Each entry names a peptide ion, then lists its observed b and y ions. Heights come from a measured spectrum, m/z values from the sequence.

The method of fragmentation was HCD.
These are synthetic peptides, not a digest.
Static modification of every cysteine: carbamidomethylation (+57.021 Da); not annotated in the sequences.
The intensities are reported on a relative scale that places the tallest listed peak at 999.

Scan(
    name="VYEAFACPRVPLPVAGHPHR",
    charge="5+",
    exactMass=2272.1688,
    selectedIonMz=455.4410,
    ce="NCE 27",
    Mz=[175.119, 205.119, 263.139, 273.648, 290.828, 337.678, 387.212, 392.182, 409.231, 435.738, 463.219, 478.281, 531.625, 547.758, 555.304, 597.292, 603.311, 604.326, 610.287, 674.348, 681.324, 773.417, 941.505],
    ab=[72, 116, 272, 53, 499, 323, 201, 108, 397, 999, 106, 159, 125, 162, 140, 230, 132, 142, 104, 391, 52, 71, 48],
    assignment=["y1", "y3++", "b2", "y4++", "y8+++", "y6++", "y7++", "b3", "y3", "y8++", "b4", "y13+++", "y14+++", "b9++", "y15+++", "b10++", "y5", "y16+++", "b5", "y6", "b6", "y7", "y17++"]
)

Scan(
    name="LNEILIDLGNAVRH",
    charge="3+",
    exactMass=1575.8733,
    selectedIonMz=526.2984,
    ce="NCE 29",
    Mz=[156.077, 228.134, 241.645, 298.667, 312.178, 327.178, 357.177, 383.720, 411.246, 441.233, 470.261, 482.283, 497.775, 554.317, 583.345, 596.326, 610.859, 653.348, 675.380, 696.429, 732.402, 766.432, 811.456, 881.459, 994.543, 1107.627, 1220.711],
    ab=[195, 519, 14, 37, 105, 76, 587, 178, 135, 230, 203, 119, 449, 999, 80, 161, 382, 564, 474, 17, 348, 234, 44, 533, 212, 118, 14],
    assignment=["y1", "b2", "y4++", "y5++", "y2", "y6++", "b3", "y7++", "y3", "y8++", "b4", "y4", "y9++", "y10++", "b5", "y5", "y11++", "y6", "y12++", "b6", "y13++", "y7", "b7", "y8", "y9", "y10", "y11"]
)

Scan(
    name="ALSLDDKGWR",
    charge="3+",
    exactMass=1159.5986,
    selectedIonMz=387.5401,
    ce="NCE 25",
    Mz=[175.119, 185.128, 272.160, 273.661, 331.174, 361.198, 388.688, 418.220, 445.230, 488.746, 545.288, 546.315, 661.342, 776.369, 889.453, 976.485],
    ab=[39, 144, 8, 21, 99, 12, 165, 119, 149, 999, 122, 74, 85, 248, 18, 7],
    assignment=["y1", "b2", "b3", "y4++", "y5++", "y2", "y6++", "y3", "y7++", "y8++", "y9++", "y4", "y5", "y6", "y7", "y8"]
)

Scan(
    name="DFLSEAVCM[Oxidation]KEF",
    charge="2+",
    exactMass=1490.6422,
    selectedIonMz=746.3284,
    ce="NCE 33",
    Mz=[166.086, 263.103, 295.129, 376.187, 415.183, 423.224, 463.219, 515.223, 570.259, 592.261, 663.298, 730.290, 762.367, 829.358, 900.395, 922.398, 1029.438, 1116.470, 1229.554],
    ab=[116, 999, 13, 202, 10, 166, 59, 3, 68, 18, 44, 159, 10, 68, 65, 3, 32, 91, 15],
    assignment=["y1", "b2", "y2", "b3", "y6++", "y3", "b4", "y8++", "y4", "b5", "b6", "y5", "b7", "y6", "y7", "b8", "y8", "y9", "y10"]
)

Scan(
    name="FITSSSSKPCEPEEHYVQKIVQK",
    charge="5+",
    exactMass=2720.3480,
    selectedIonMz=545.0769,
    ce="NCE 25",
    Mz=[147.113, 244.166, 261.160, 275.171, 362.207, 374.240, 381.561, 424.575, 487.324, 499.940, 503.308, 536.271, 571.838, 596.298, 628.649, 636.359, 671.347, 700.358, 729.369, 749.407, 758.379, 787.390, 821.072, 842.546, 942.470],
    ab=[31, 18, 413, 18, 62, 28, 18, 19, 14, 101, 21, 44, 25, 50, 100, 39, 30, 106, 263, 109, 999, 361, 43, 19, 100],
    assignment=["y1", "y4++", "b2", "y2", "b3", "y3", "y9+++", "y10+++", "y4", "y12+++", "y8++", "b5", "y9++", "y14+++", "y15+++", "y10++", "y16+++", "y17+++", "y18+++", "y12++", "y19+++", "y20+++", "y21+++", "y7", "y15++"]
)

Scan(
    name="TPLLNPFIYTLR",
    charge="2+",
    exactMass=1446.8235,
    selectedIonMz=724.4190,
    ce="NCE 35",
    Mz=[175.119, 199.108, 288.203, 312.192, 425.276, 455.263, 512.285, 539.319, 552.314, 812.466, 909.519, 1023.562, 1136.646, 1249.730],
    ab=[415, 541, 95, 798, 240, 79, 90, 168, 162, 112, 999, 605, 237, 129],
    assignment=["y1", "b2", "y2", "b3", "b4", "y7++", "y8++", "b5", "y4", "y6", "y7", "y8", "y9", "y10"]
)

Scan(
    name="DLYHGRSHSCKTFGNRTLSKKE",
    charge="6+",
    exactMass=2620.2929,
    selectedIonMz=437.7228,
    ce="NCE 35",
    Mz=[148.060, 202.127, 229.118, 246.145, 276.155, 393.888, 404.250, 470.268, 488.283, 491.282, 516.793, 523.612, 552.623, 590.328, 640.852, 698.360],
    ab=[999, 228, 132, 18, 489, 60, 64, 33, 80, 100, 798, 56, 36, 455, 215, 41],
    assignment=["y1", "y5+++", "b2", "y4++", "y2", "y10+++", "y3", "y12+++", "y8++", "y4", "y9++", "y13+++", "y14+++", "y10++", "y11++", "y18+++"]
)

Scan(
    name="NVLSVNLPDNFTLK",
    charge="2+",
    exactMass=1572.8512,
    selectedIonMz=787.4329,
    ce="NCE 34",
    Mz=[147.113, 214.119, 260.197, 327.203, 361.245, 414.235, 622.356, 834.436, 947.520, 1061.563, 1160.631, 1247.663],
    ab=[363, 794, 145, 393, 104, 197, 198, 999, 198, 353, 123, 270],
    assignment=["y1", "b2", "y2", "b3", "y3", "b4", "y5", "y7", "y8", "y9", "y10", "y11"]
)

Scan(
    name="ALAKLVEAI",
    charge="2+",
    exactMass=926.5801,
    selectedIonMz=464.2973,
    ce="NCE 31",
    Mz=[132.102, 185.128, 203.139, 256.166, 332.182, 363.231, 431.250, 497.345, 544.334, 596.413, 672.429, 725.456, 743.466, 796.493, 856.550],
    ab=[999, 334, 444, 68, 27, 22, 14, 249, 9, 234, 65, 452, 300, 205, 12],
    assignment=["y1", "b2", "y2", "b3", "y3", "b7++", "y4", "b5", "y5", "b6", "y6", "b7", "y7", "b8", "y8"]
)

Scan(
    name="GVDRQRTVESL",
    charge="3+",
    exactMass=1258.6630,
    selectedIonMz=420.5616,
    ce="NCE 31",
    Mz=[132.102, 157.097, 219.134, 348.177, 356.696, 407.220, 456.754, 521.275, 552.294, 556.284, 564.791],
    ab=[388, 37, 185, 26, 95, 147, 222, 999, 39, 212, 396],
    assignment=["y1", "b2", "y2", "y3", "b6++", "b7++", "b8++", "b9++", "y9++", "b5", "b10++"]
)

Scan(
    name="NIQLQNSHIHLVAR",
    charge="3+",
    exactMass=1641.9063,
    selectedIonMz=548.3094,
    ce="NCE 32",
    Mz=[175.119, 228.134, 246.156, 345.224, 356.193, 458.309, 523.796, 587.826, 595.367, 644.368, 699.386, 708.397, 1046.585],
    ab=[494, 231, 119, 131, 144, 120, 157, 563, 655, 999, 570, 893, 183],
    assignment=["y1", "b2", "y2", "y3", "b3", "y4", "y9++", "y10++", "y5", "y11++", "b12++", "y12++", "y9"]
)